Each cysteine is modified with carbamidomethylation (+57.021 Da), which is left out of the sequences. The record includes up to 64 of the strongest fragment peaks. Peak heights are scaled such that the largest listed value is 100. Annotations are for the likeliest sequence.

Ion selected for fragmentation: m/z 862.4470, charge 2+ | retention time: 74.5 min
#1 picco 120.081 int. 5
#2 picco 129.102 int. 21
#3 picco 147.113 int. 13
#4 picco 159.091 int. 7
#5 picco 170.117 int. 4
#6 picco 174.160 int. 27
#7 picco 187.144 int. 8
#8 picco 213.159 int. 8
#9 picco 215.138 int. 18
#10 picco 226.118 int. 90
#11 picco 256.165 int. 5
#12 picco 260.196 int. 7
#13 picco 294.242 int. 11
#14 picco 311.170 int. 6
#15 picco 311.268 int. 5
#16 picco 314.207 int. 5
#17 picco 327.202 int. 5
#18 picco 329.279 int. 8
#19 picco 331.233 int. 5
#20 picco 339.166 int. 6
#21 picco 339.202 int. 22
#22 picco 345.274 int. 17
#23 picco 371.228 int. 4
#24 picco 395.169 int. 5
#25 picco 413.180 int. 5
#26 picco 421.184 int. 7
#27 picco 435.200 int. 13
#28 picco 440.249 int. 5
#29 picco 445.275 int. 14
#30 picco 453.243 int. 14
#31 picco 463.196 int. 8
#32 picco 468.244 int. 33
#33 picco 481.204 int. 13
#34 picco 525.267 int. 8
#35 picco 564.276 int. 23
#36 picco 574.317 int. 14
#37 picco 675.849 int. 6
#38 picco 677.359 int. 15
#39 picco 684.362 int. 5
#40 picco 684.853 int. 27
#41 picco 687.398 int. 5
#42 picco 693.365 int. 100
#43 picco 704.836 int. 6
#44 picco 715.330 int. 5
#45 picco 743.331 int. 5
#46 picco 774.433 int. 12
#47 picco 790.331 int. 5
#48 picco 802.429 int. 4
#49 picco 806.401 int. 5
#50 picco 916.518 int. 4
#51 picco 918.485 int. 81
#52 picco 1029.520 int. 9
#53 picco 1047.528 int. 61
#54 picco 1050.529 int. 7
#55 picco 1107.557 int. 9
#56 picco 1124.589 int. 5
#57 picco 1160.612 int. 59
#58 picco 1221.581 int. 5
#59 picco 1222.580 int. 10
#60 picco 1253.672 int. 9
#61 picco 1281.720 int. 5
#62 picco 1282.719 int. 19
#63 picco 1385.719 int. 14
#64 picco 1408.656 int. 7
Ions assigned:
147.113,y1+ +K
260.196,y2+ +L
331.233,y3+ +A
445.275,y4+ +N
574.317,y5+ +E
687.398,y6+ +I
774.433,y7+ +S
918.485,y9+ +GS
1047.528,y10+ +E
1160.612,y11+ +L
1385.719,y13+ +PQ
693.365,y13++
339.166,b3+ +[-17.0265]-QNL
564.276,b5+ +PQ
677.359,b6+ +L
806.401,b7+ +E
129.102,y1-H2O+
314.207,y3-NH3+
1029.520,y10-H2O+
684.362,y13-H2O++
684.853,y13-NH3++
311.170,a3+
226.118,internal PQ
339.202,internal LPQ
453.243,internal NLPQ
468.244,internal PQLE
525.267,internal PQLEG
First choice: [-17.0265]-QNLPQLEGSSIENALK
How sure: very strong
Not ruled out: nothing close
Mods: cyclisation to pyroglutamate on the N-terminus; Elemental formula: C74H122N20O27; Calculated mass: 1722.8788 Da; Error: +0.4 ppm; Explained intensity: 69%; Bond coverage: 11 of 15; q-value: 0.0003; Precursor neutral mass: 1722.879 Da

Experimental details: The sample was prepared from Candida albicans. Proteomic identification of proteins carried by extracellular vesicles isolated from 48-h biofilms of Candida albicans, used to study the vesicles' roles in caspofungin tolerance, biofilm detachment and proteolytic activity. The deposited run covers vesicles from strain SC5314. Experimental condition: strain: SC5314; material: biofilm-derived extracellular vesicles; medium: RPMI 1640 with HEPES; time: 48 h biofilm growth. The digest was prepared with trypsin. Spectrometer: Q Exactive HF.